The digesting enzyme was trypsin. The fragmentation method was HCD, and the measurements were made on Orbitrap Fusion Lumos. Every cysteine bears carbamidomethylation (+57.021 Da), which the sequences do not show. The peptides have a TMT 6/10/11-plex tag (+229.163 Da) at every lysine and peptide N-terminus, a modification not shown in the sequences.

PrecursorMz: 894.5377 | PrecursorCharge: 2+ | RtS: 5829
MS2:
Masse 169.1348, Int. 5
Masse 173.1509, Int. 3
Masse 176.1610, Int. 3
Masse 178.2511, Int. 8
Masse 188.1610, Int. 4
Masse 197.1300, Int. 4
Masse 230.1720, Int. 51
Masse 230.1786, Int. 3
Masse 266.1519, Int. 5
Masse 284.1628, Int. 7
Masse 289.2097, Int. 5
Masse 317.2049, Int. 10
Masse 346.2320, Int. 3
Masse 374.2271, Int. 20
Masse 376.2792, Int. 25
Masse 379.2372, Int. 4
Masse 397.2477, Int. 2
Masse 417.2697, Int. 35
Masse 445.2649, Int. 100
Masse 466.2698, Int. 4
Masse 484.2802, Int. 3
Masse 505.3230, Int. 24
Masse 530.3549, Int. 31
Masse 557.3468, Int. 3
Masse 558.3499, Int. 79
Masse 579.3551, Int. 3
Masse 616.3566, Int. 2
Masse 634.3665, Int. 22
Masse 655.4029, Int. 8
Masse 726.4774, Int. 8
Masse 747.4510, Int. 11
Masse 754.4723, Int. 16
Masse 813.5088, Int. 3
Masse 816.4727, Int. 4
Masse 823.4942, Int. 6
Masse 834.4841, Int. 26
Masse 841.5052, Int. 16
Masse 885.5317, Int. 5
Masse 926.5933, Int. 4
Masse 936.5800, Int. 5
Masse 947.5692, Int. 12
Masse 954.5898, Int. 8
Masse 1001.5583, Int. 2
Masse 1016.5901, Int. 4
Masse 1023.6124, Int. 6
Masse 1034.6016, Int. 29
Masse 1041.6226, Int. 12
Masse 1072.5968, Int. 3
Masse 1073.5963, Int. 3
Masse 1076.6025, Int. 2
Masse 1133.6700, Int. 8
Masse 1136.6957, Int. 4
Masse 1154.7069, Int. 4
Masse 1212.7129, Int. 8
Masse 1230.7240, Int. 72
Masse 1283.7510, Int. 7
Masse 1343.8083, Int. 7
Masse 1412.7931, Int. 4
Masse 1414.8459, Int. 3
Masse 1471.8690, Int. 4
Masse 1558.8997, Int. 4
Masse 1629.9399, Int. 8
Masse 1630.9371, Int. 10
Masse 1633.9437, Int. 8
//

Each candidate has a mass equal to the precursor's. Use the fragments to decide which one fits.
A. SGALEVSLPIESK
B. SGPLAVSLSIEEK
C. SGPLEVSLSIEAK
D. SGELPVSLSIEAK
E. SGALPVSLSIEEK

Final answer: E, SGALPVSLSIEEK.

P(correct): 0.99
Ions assigned:
169.1348: internal-PV-CO
197.1300: internal-PV
230.1720: cleaved tag
266.1519: internal-PVS-H2O
284.1628: internal-PVS
289.2097: a1
317.2049: b1
346.2320: a2
374.2271: b2
376.2792: y1
397.2477: internal-LPVS
417.2697: a3
445.2649: b3
484.2802: internal-PVSLS
505.3230: y2
530.3549: a4
558.3499: b4
616.3566: y3-H2O
634.3665: y3
655.4029: b5
726.4774: a6
747.4510: y4
754.4723: b6
813.5088: a7
816.4727: y5-H2O
823.4942: b7-H2O
834.4841: y5
841.5052: b7
885.5317: p-H2O 2+
926.5933: a8
936.5800: b8-H2O
947.5692: y6
954.5898: b8
1016.5901: y7-H2O
1023.6124: b9-H2O
1034.6016: y7
1041.6226: b9
1133.6700: y8
1136.6957: b10-H2O
1154.7069: b10
1212.7129: y9-H2O
1230.7240: y9
1283.7510: b11
1343.8083: y10
1412.7931: b12
1414.8459: y11
1471.8690: y12